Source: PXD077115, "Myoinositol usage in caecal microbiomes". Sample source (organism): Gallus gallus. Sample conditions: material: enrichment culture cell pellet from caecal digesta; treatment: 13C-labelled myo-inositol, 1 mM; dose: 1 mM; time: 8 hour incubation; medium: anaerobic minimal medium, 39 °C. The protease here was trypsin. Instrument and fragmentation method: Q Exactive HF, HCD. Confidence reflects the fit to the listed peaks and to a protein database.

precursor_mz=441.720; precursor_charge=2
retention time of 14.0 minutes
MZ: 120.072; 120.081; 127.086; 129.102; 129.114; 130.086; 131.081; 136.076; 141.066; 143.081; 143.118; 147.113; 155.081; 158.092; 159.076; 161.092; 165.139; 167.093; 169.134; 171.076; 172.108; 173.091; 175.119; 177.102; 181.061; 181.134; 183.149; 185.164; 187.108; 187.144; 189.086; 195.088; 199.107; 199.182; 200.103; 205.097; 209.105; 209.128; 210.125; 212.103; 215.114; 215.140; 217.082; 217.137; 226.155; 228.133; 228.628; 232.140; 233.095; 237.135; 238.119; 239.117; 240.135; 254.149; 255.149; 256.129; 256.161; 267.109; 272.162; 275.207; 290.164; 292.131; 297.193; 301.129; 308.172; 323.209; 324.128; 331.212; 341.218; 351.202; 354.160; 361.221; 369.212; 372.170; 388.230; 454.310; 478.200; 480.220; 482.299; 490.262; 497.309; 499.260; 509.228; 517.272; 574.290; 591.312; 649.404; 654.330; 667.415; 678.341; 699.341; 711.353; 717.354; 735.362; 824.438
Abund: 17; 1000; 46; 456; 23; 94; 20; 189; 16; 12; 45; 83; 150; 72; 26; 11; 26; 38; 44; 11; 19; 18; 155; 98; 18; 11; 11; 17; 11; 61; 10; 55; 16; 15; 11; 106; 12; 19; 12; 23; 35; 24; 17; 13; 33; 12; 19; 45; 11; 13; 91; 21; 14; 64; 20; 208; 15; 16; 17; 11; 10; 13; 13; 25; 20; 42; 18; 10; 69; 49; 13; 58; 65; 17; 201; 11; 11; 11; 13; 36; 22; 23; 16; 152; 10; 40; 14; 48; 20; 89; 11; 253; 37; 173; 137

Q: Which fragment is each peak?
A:
* 120.081 = imm. F
* 735.362 = y7
* 175.119 = y1
* 205.097 = b2
* 177.102 = a2
* 678.341 = y6
* 158.092 = y1-NH3
* 361.221 = y3
* 591.312 = y5
* 717.354 = y7-H2O
* 490.262 = y4
* 129.114 = imm. R
* 292.131 = b3

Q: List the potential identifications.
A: FGSTESVR - confident, 99%

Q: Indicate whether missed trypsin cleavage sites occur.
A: There are none.

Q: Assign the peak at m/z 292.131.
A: m/z 292.131 = b3; the first 3 residues (FGS), charge 1+.